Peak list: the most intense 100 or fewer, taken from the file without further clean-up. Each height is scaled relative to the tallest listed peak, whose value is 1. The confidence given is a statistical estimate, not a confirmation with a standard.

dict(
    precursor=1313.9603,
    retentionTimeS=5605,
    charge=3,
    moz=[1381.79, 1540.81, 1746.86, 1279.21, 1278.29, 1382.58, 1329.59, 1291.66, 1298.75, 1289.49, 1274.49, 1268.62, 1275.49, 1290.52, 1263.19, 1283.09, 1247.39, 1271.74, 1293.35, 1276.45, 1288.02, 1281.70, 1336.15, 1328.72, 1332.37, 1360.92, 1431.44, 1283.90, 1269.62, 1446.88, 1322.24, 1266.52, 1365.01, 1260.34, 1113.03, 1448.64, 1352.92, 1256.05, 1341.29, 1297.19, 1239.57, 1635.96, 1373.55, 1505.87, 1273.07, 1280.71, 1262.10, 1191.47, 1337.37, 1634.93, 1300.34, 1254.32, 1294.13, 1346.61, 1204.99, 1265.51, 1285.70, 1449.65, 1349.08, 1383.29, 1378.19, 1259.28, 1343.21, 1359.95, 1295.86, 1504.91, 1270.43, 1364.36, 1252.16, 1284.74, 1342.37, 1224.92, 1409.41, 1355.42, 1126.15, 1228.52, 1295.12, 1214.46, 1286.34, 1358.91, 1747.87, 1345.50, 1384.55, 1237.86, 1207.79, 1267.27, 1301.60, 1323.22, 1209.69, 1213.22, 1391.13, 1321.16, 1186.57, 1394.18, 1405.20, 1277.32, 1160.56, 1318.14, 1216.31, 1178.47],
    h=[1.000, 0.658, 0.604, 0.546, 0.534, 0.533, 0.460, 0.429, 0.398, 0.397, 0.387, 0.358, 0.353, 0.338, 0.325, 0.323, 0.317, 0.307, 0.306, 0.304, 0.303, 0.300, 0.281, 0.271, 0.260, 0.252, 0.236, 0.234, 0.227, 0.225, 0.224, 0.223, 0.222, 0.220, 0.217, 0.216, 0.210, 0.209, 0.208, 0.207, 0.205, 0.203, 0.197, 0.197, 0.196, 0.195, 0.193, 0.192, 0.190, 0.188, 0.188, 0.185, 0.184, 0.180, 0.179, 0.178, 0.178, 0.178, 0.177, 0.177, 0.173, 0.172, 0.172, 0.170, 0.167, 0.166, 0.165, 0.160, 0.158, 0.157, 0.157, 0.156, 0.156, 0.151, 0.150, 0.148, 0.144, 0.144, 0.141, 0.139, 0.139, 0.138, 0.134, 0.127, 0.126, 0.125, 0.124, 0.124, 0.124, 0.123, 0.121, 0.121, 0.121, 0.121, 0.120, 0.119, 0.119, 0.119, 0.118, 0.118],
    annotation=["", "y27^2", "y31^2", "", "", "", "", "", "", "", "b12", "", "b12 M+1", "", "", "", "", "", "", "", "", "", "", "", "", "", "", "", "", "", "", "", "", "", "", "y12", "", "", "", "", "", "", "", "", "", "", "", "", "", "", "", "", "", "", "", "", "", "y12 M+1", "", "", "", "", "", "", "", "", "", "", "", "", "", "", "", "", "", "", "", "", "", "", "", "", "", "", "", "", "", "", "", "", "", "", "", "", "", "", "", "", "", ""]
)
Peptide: IGYNPDTVAFVPISGWN[Deamidated]GDNMLEPSANMPWFKGWK
Conf.: outside chance
Lower-ranked matches: IGYNPDTVAFVPISGWNGDNMLEPSAN[Deamidated]MPWFKGWK (outside chance); IGYNPDTVAFVPISGWNGDN[Deamidated]MLEPSANMPWFKGWK (outside chance)
Localization is not certain.

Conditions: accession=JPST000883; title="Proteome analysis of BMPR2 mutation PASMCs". organism=Mus musculus. Conditions of this sample: material: pulmonary artery smooth muscle cells; genotype: BMPR2 mutant, PERK conditional knockout; treatment: hypoxia. Proteins were proteolysed with trypsin. Instrument | Orbitrap Fusion ETD. Fragments were measured at unit resolution, so match them within 0.5 m/z.